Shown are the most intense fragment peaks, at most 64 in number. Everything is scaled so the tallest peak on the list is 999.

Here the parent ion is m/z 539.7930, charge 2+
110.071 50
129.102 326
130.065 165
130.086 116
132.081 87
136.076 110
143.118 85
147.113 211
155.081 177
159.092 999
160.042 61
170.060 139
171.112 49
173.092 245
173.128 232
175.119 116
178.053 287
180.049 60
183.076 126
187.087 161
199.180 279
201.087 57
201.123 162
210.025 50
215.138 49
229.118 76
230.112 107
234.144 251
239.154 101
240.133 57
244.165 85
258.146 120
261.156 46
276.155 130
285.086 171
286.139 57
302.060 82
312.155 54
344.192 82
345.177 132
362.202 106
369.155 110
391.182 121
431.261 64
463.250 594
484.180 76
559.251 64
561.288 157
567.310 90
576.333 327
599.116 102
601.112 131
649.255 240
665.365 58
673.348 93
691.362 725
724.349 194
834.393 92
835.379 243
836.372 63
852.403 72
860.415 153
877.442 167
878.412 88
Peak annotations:
  129.102 y1-H2O
  130.086 y1-NH3
  136.076 Y immonium
  147.113 y1
  199.180 a2
  258.146 y2-H2O
  276.155 y2
  391.182 y3
  561.288 y5
  724.349 y6
  834.393 y7-H2O
  835.379 y7-NH3
  852.403 y7
Rank 1: LIQYGLDEK 99%
PTMs: none
Formula: C49H79N11O16
Error: +0.8 ppm
Matched intensity: 22%
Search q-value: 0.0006
Source protein: Heterogeneous nuclear ribonucleoprotein Q isoform X1 (LOC408775, A0A7M7L8S5)
Organism: Apis mellifera

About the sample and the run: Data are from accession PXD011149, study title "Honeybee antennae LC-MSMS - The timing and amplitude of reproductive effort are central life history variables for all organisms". Organism: Apis mellifera. Proteins were proteolysed with trypsin. The instrument used was Q Exactive.